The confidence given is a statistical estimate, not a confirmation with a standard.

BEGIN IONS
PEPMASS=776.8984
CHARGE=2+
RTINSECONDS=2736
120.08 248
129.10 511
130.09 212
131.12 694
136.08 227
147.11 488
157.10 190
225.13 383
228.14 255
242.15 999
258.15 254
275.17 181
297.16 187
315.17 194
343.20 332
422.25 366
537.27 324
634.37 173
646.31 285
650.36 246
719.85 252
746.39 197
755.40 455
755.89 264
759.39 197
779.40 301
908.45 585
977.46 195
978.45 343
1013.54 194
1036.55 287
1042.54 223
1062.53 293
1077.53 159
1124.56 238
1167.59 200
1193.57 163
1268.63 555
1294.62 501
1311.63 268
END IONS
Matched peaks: nothing assigned
Candidates: unknown

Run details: Taxon: Homo sapiens. Sample details: strain: HK-2; material: cells. Digest: trypsin. Which instrument and fragmentation? Q Exactive and HCD.